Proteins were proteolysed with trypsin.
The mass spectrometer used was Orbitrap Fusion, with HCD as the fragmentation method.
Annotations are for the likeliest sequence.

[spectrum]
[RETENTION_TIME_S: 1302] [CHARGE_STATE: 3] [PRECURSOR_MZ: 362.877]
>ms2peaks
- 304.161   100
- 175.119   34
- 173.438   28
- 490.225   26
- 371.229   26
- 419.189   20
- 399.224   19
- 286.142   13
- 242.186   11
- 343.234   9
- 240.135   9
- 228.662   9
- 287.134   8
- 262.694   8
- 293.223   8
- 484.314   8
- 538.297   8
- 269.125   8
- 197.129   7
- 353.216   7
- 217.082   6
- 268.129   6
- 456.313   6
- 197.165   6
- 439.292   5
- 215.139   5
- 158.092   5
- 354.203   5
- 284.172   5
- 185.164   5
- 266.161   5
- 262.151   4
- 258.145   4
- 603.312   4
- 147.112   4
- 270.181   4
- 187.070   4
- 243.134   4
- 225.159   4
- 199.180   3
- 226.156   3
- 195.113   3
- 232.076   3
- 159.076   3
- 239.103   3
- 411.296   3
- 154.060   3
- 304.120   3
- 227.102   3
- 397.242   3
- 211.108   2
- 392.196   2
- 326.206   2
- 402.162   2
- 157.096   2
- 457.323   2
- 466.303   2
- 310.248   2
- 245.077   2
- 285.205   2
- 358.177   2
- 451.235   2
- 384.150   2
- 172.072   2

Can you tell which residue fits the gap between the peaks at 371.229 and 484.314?
It works out to 113.085, which fits leucine or isoleucine (L/I) (residue mass 113.084).

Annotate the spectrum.
m/z 175.119: y1
m/z 304.161: y2
m/z 419.189: y3
m/z 490.225: y4
m/z 603.312: y5
m/z 242.186: b2
m/z 371.229: b3
m/z 484.314: b4
m/z 158.092: y1-NH3
m/z 287.134: y2-NH3
m/z 402.162: y3-NH3
m/z 225.159: b2-NH3
m/z 353.216: b3-H2O
m/z 354.203: b3-NH3
m/z 466.303: b4-H2O
m/z 326.206: b6-NH3^2
m/z 343.234: a3
m/z 159.076: internal AD-CO
m/z 187.070: internal AD
m/z 215.139: internal EI-CO
m/z 217.082: internal DE-CO
m/z 240.135: internal KE-H2O
m/z 243.134: internal EI
m/z 245.077: internal DE
m/z 258.145: internal KE

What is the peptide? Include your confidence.
LKEILADER [confident]

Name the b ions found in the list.
b2, b3 and b4.